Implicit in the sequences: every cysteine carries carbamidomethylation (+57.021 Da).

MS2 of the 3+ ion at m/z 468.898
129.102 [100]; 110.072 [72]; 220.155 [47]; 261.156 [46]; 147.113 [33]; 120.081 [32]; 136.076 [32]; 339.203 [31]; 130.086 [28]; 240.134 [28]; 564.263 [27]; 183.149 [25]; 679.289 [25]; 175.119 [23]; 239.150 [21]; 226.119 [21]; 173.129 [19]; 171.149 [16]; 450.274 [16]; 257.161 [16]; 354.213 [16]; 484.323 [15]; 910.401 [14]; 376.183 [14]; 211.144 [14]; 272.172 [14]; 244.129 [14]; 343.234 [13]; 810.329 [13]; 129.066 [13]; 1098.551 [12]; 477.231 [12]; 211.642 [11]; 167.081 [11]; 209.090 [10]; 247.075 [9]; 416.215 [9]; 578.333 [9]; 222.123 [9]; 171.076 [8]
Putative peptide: KQPIQMDSTDNK
Chance of being right: 0.99
Molecular formula: C57H97N17O22S
Calculated monoisotopic mass: 1403.6715 Da
Backbone bonds with an ion: 9 of 11
Residues whose order the peaks leave open: K1-Q2, I4-Q5
Interpreted peaks: 129.102 y1-H2O | 261.156 y2 | 147.113 y1 | 120.081 b2-H2O²⁺ | 339.203 int(QPI) | 130.086 y1-NH3 | 240.134 b2-NH3 | 564.263 y5 | 679.289 y6 | 239.150 b2-H2O | 450.274 b4-NH3 | 257.161 b2 | 354.213 b3 | 376.183 y3 | 244.129 y2-NH3 | 810.329 y7 | 477.231 y4 | 578.333 b5-NH3

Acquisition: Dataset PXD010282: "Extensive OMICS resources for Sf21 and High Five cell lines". Species in the dataset: Spodoptera frugiperda and Trichoplusia ni. Sample details: strain: Sf21; material: cells; extract: tryptic peptides, high pH reversed-phase prefractionated; method: MaxQuant Andromeda peak list, HCD FTMS. The proteins had been digested by trypsin. Fragments with a clear isotope pattern were recalculated as singly charged ions.